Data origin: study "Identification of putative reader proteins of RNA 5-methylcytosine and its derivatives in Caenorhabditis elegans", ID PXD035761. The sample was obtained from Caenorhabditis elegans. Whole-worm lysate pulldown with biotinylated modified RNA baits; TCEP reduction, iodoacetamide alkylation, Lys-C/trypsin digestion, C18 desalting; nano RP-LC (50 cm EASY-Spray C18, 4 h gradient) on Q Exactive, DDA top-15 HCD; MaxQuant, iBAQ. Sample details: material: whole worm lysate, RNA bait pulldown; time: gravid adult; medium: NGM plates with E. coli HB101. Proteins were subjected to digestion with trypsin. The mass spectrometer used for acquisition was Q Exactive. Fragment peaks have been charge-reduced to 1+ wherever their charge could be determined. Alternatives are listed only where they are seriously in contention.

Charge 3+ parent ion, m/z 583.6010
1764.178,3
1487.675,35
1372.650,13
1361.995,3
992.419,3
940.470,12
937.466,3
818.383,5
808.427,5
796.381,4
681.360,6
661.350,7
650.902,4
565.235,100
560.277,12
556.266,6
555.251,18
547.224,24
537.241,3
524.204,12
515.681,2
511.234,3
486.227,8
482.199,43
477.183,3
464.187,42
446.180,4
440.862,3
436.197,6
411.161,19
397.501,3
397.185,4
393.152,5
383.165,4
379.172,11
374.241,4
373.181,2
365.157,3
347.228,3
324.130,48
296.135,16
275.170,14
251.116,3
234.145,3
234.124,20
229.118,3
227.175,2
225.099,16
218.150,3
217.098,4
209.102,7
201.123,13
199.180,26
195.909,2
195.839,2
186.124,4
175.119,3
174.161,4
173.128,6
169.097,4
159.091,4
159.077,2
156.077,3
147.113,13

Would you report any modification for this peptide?
No modification to report.

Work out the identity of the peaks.
147.113 [y1] | 218.150 [y2] | 275.170 [y3] | 374.241 [y4] | 681.360 [y7] | 796.381 [y8] | 1372.650 [y13] | 1487.675 [y14] | 201.123 [y2-NH3] | 234.124 [a2]

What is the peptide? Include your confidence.
NFDSDRFADSGYVGAK
Match confidence: 99%
Runners-up: nothing close